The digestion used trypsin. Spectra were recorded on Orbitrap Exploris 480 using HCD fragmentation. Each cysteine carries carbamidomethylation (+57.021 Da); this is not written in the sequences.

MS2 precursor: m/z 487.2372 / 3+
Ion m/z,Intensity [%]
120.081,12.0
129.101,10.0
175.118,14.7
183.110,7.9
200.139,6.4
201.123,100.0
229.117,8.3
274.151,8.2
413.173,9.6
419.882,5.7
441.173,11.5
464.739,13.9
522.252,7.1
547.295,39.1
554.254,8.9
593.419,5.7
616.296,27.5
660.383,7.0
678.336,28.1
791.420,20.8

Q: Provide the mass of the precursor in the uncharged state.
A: Mass (neutral) 1458.690 Da, computed as (m/z − 1.00728) × 3.

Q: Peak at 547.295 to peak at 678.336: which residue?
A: Gap: 131.041 | Match: methionine (M) | Residue mass: 131.040

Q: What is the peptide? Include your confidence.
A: DLSTDHLMPFQR (prob. 99%)

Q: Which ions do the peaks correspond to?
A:
* 201.12 = a(2)
* 547.30 = y(4)
* 678.34 = y(5)
* 616.30 = y(10)++
* 791.42 = y(6)
* 175.12 = y(1)
* 464.74 = y(7)++
* 120.08 = imm(F)
* 441.17 = STDH internal
* 229.12 = b(2)
* 274.15 = y(4)++
* 522.25 = y(8)++

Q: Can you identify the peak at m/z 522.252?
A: m/z 522.252 = y(8)++; the last 8 residues (DHLMPFQR), charge 2+.

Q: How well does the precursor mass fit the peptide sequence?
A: The mass error is -1.9 ppm, as the calculated m/z is 487.2381.

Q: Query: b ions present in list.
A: b2.

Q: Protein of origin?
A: RNA-directed RNA polymerase (ego-1, G5EBQ3), residues 88 to 99.